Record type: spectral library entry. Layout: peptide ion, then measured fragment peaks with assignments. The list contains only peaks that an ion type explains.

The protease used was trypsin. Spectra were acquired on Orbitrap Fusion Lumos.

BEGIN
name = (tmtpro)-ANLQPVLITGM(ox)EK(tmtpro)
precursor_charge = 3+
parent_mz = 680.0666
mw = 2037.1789
Product m/z,Intensity,ion
169.133,145,int PV-CO
197.128,155,int PV
305.214,39,cleaved tag
310.212,136,int PVL
364.201,38,y3^2
376.252,48,b1
443.236,43,y5^2
451.320,196,y1
490.294,347,b2
575.384,39,a3
580.362,182,y2
603.378,224,b3
663.403,58,y3-CH4SO
703.441,56,a4
720.420,206,y4-CH4SO
727.402,42,y3
731.436,1000,b4
784.417,166,y4
821.468,191,y5-CH4SO
885.464,189,y5
927.557,128,b6
934.553,63,y6-CH4SO
998.555,49,y6
1040.642,76,b7
END
Match confidence: very high